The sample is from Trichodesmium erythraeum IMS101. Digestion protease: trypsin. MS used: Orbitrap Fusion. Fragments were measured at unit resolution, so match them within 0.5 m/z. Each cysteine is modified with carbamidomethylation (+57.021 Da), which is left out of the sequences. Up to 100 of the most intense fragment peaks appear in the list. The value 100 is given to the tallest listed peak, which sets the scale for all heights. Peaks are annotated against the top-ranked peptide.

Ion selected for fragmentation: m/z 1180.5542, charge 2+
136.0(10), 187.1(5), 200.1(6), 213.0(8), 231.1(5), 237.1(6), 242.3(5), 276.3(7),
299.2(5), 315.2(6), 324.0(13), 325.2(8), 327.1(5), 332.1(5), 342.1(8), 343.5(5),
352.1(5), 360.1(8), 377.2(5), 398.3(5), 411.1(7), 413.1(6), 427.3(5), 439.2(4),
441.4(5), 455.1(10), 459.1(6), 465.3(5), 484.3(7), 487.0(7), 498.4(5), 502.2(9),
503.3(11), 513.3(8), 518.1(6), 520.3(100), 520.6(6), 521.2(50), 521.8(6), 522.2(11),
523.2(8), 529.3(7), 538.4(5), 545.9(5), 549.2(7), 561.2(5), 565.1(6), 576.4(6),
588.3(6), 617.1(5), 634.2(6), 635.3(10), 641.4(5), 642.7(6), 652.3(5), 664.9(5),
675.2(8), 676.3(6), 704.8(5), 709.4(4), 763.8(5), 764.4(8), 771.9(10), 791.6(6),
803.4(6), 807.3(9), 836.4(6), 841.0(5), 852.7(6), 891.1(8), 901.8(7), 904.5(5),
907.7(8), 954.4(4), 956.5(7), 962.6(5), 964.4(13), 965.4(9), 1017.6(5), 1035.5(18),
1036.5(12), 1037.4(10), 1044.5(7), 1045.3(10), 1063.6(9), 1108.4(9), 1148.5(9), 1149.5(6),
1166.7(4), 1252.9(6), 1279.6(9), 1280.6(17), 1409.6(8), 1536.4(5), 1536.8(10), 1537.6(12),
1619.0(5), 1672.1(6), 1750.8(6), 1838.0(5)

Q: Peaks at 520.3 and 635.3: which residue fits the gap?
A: The gap is 115.0, which matches aspartate (D), residue mass 115.0.

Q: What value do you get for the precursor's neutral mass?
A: By the relation M = (m/z − 1.00728) × 2, M is 2359.094 Da.

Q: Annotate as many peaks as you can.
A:
Y immonium 136.0
a(2) 231.1
y(2) 276.3
a(3) 332.1
b(3)-H2O 342.1
b(3) 360.1
y(4)-H2O 502.2
y(4)-NH3 503.3
y(4) 520.3
y(5) 635.3
y(12)++ 704.8
y(6) 764.4
b(7)-NH3 807.3
y(8) 964.4
y(8) isotope 965.4
y(9) 1035.5
y(9) isotope 1036.5
b(9)-H2O 1063.6
y(10) 1148.5
y(10) isotope 1149.5
y(11) 1279.6
y(13) 1536.8
y(13) isotope 1537.6
y(15) 1750.8
y(16) 1838.0

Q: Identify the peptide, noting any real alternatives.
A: EETYSTIQEMLASLEDPFTR
Certainty: 98%

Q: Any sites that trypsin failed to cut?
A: No missed cleavages.

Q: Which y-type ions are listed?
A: y2, y4, y5, y6, y8, y9, y10, y11, y12, y13, y15 and y16.

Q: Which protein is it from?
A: Carboxyl-terminal-processing protease (Tery_1138, Q116S4), residues 74 to 93.